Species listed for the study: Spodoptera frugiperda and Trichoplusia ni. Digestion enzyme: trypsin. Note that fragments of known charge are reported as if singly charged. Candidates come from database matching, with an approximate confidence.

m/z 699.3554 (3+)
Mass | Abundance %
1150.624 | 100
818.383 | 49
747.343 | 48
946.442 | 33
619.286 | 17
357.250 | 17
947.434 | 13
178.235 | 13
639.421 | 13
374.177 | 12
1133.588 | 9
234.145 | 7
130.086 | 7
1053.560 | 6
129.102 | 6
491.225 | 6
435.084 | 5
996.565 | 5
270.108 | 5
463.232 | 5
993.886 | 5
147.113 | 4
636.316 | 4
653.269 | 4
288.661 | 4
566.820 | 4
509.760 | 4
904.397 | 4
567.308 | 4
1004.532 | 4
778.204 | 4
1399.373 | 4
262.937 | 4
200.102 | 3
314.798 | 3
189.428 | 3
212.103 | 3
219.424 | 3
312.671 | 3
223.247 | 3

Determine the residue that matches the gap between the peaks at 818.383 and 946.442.
The step is 128.059; glutamine (Q) has residue mass 128.059 and matches it.

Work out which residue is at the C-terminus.
K, lysine.

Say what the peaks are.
[(147.113, "y(1)+ +K"), (357.250, "y(3)+ +PL"), (639.421, "y(6)+ +GPK"), (1053.560, "y(10)+"), (1150.624, "y(11)+ +P"), (491.225, "b(4)+"), (619.286, "b(5)+ +Q"), (747.343, "b(6)+ +Q"), (374.177, "b(6)++"), (818.383, "b(7)+ +A"), (946.442, "b(8)+ +Q"), (129.102, "y(1)-H2O+"), (130.086, "y(1)-NH3+"), (1133.588, "y(11)-NH3+"), (567.308, "y(11)-NH3++"), (463.232, "a(4)+"), (200.102, "QA internal"), (270.108, "PGD internal")]

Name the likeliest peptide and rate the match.
[-17.0265]-QLEHQQAQPGDNQGPKPLK (very strong, 99%)

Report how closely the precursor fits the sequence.
The m/z should be 699.3555 in theory, so the error is -0.1 ppm.

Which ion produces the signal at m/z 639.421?
mz=639.421; ion=y(6)+; description=the last 6 residues (GPKPLK), charge 1+